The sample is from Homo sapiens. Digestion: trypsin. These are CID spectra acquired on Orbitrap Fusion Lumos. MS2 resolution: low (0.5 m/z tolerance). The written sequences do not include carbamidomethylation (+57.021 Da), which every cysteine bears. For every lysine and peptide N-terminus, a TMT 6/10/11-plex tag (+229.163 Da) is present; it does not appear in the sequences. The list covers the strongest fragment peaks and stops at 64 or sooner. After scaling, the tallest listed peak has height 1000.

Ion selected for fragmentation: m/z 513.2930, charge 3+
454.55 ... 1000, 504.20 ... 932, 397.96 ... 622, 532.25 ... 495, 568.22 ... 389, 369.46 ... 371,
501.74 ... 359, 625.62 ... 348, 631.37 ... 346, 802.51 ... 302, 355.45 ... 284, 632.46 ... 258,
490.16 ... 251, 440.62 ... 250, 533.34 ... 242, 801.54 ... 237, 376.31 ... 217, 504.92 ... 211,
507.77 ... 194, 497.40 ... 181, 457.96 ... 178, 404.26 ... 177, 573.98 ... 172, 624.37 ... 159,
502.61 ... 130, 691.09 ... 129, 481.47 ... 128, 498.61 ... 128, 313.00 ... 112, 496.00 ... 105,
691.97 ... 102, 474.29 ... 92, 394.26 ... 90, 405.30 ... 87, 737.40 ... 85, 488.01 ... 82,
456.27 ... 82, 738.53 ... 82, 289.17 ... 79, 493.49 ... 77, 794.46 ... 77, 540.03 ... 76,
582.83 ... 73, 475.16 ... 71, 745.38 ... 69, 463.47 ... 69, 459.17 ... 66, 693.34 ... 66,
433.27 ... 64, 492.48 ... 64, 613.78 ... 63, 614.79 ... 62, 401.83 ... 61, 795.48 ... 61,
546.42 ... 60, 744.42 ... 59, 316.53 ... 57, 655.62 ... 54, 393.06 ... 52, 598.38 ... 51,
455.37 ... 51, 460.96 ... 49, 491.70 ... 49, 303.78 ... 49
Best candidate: HGSLIGLVQDNR
Confidence: 99%
Modifications: only the fixed ones; Theoretical neutral mass: 1536.8575 Da; Bonds covered: 7 of 11; Protein match: Probable ATP-dependent RNA helicase DDX60 (DDX60, Q8IY21); Organism: Homo sapiens; Observed mass: 1536.857 Da
Fragment annotation:
289.17,y2
313.00,b4^2
369.46,b5^2
397.96,b6^2
404.26,y3
454.55,b7^2
457.96,y8^2
504.20,b8^2
532.25,y4
568.22,b9^2
624.37,b4
625.62,b10^2
631.37,y5
744.42,y6
794.46,b6
801.54,y7